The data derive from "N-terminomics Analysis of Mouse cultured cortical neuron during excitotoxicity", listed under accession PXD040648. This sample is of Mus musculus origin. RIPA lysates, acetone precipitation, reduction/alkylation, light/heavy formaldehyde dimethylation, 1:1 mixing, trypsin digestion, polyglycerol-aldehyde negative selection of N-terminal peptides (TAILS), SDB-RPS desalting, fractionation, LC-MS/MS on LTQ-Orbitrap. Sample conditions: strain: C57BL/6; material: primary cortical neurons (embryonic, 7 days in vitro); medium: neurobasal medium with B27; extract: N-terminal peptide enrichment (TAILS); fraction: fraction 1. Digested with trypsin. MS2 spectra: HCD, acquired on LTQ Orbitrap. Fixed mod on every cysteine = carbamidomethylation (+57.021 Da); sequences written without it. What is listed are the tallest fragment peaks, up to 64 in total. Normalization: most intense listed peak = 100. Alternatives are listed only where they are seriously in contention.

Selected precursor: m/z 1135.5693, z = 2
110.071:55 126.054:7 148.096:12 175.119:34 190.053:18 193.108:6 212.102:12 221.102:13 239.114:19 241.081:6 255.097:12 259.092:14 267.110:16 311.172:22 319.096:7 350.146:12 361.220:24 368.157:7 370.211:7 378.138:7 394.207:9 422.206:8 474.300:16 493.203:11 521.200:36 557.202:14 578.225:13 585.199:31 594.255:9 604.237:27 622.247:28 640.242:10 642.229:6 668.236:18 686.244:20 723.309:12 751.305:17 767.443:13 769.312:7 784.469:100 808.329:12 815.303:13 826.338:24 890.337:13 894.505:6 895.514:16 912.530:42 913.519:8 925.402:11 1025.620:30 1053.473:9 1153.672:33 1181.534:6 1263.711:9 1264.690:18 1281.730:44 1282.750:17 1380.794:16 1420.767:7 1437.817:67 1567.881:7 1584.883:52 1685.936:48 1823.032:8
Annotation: 784.469 is y7, 1437.817 is y13, 110.071 is imm(H), 1584.883 is y14, 1685.936 is y15, 1281.730 is y11, 912.530 is y8, 521.200 is b4-CH4SO, 175.119 is y1, 1153.672 is y10, 585.199 is b4, 1025.620 is y9, 622.247 is b5-CH4SO, 361.220 is y3, 826.338 is b7-CH4SO, 311.172 is int(PNV), 686.244 is b5, 239.114 is int(HT), 1264.690 is y11-NH3, 190.053 is b1, 668.236 is b5-H2O, 1380.794 is y12, 474.300 is y4, 267.110 is int(EH), 557.202 is a4, 259.092 is int(EE), 767.443 is y7-NH3, 221.102 is int(HT-H2O), 815.303 is b6-H2O, 890.337 is b7, 255.097 is b2-CH4SO, 212.102 is int(PN), 350.146 is int(EHT-H2O), 925.402 is b8-CH4SO, 1053.473 is b9-CH4SO, 1263.711 is y11-H2O, 370.211 is int(QQI), 319.096 is b2, 368.157 is int(EHT), 769.312 is b6-CH4SO, 241.081 is int(EE-H2O)
Peptide: (+42.01)-M(+15.99)EEHTFGVQQIQPNVISVR (99%)
Mods: acetylation on the N-terminus and oxidation on M1 | Calculated mass: 2269.1161 Da | Precursor error: +3.5 ppm | Backbone bonds with an ion: 14 of 18 | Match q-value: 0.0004 | Precursor neutral mass: 2269.124 Da | Order not shown by the fragments: E3-H4, P13-V15, S17-V18